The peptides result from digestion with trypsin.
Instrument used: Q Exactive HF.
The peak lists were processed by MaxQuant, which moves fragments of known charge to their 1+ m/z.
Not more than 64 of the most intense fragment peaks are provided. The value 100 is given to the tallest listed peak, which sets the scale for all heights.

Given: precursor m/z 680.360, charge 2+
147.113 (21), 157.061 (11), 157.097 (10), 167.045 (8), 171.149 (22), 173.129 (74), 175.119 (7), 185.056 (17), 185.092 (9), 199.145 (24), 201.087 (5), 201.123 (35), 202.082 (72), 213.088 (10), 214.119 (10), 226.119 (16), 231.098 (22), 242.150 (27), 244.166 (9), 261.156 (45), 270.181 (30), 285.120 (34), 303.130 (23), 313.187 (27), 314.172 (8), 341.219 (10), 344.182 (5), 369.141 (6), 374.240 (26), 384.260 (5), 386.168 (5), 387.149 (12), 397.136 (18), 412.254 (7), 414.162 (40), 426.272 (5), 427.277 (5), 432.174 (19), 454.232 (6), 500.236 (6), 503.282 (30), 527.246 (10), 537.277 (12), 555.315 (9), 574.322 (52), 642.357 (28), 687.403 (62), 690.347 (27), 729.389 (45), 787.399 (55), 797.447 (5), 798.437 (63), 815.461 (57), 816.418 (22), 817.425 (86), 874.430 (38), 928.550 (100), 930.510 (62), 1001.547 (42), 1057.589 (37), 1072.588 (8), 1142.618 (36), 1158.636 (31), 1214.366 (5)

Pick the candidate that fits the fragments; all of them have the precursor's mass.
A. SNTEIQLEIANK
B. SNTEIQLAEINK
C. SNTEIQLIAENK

Candidate B: SNTEIQLAEINK. The matched b and y ions number 11 for A, 13 for B and 11 for C.

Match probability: 0.99
Ions assigned: y_1 at 147.11, b_2-NH3 at 185.06, int(AE) at 201.09, b_2 at 202.08, int(TE-H2O) at 213.09, int(TE) at 231.10, int(IQ) at 242.15, y_2 at 261.16, b_3-H2O at 285.12, b_3 at 303.13, int(QLA) at 313.19, int(LAE) at 314.17, int(TEI) at 344.18, y_3 at 374.24, b_4-H2O at 414.16, int(IQLA) at 426.27, b_4 at 432.17, y_4 at 503.28, b_5-H2O at 527.25, y_5 at 574.32, y_6 at 687.40, y_7-H2O at 797.45, y_7-NH3 at 798.44, y_7 at 815.46, y_8 at 928.55, y_9 at 1057.59, y_10 at 1158.64